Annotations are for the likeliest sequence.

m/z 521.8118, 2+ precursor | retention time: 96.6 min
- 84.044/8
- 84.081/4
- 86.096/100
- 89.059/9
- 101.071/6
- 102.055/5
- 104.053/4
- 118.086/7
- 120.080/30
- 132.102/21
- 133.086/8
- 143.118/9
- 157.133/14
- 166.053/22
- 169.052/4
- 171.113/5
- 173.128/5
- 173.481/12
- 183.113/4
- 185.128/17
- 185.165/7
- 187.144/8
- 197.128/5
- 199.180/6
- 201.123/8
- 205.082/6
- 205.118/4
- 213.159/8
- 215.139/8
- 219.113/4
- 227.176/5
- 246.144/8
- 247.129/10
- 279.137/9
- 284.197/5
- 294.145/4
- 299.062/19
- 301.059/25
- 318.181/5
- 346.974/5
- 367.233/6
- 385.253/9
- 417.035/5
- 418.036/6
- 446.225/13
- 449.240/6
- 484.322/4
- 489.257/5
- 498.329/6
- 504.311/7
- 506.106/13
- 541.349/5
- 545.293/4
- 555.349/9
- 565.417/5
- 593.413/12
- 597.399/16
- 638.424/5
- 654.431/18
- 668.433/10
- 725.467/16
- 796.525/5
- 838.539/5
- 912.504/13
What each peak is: 132.102 [y(1) +L] | 246.144 [y(2) +N] | 446.225 [y(4) +AE] | 545.293 [y(5) +V] | 185.128 [b(2) +AL] | 284.197 [b(3) +V] | 498.329 [b(5) +TL] | 597.399 [b(6) +V] | 668.433 [b(7) +A] | 367.233 [b(4)-H2O] | 157.133 [a(2)] | 84.044 [imm E-H2O] | 86.096 [imm L/I] | 102.055 [imm E]
Proposed peptides:
  ALVTLVAENL, probability 99%
Modified residues: none
Elemental formula: C47H83N11O15
Calculated mass: 1041.6070 Da
Share of listed intensity explained: 36%
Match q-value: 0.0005
Residues the ladder does not order: A1-L2, T4-L5

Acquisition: The analysed material came from Homo sapiens. Prep note: protease digestion skipped. Spectra were acquired by HCD fragmentation; the instrument was Orbitrap Fusion.